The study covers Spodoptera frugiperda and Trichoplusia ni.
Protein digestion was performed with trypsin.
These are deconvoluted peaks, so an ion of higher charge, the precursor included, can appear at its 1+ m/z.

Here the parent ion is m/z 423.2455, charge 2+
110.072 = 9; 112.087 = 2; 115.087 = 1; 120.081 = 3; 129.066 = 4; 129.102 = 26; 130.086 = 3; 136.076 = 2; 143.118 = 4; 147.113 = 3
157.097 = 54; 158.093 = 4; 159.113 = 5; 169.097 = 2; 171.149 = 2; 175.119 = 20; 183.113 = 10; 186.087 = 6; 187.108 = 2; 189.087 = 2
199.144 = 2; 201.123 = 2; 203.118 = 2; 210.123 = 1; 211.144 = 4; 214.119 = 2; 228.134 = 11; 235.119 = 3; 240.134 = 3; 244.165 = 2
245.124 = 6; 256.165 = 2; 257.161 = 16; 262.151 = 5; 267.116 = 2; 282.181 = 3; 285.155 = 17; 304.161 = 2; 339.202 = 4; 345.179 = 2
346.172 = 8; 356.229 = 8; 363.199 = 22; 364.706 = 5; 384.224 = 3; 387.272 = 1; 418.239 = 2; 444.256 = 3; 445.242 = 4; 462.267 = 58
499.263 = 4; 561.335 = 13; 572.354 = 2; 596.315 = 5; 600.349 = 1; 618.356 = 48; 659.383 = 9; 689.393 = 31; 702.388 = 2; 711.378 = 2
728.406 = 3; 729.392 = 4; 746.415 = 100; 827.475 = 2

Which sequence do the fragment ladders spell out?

Precursor: m/z 423.2455; charge: 2+; neutral mass: 844.476 Da.

y ladder from the C-terminus, baseline water + proton = 19.018:
y1 175.119: +156.101 = R
y2 262.151: +87.032 = S
y3 363.199: +101.048 = T
y4 462.267: +99.068 = V
y5 561.335: +99.068 = V
y6 618.356: +57.021 = G
y7 689.393: +71.037 = A
y8 746.415: +57.022 = G
Taking the last y ion from MH+ leaves 99.07 = V

b series, read from the N-terminus, starting from a proton (1.007):
b(n) 157.097: +156.090 = tentatively R, or G + V, order unknown
b(n) 228.134: +71.037 = A
b(n) 285.155: +57.021 = G
b(n) 384.224: +99.069 = V

Record: peptide VGAGVVTSR, matched; mass 844.477 Da, calculated.

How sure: firm
Explained peaks: 112.09 (imm. R-NH3), 129.07 (internal-GA), 129.10 (a2), 157.10 (b2), 158.09 (y1-NH3), 171.15 (internal-VV-CO), 175.12 (y1), 183.11 (internal-VT-H2O), 186.09 (internal-GAG), 189.09 (internal-TS), 199.14 (internal-VV), 201.12 (internal-VT), 210.12 (b3-H2O), 228.13 (b3), 245.12 (y2-NH3), 256.17 (internal-GVV), 257.16 (a4), 262.15 (y2), 285.16 (b4), 346.17 (y3-NH3), 356.23 (a5), 363.20 (y3), 364.71 (y8-H2O(2+)), 384.22 (b5), 444.26 (y4-H2O), 445.24 (y4-NH3), 462.27 (y4), 561.34 (y5), 600.35 (y6-H2O), 618.36 (y6), 689.39 (y7), 728.41 (y8-H2O), 729.39 (y8-NH3), 746.42 (y8)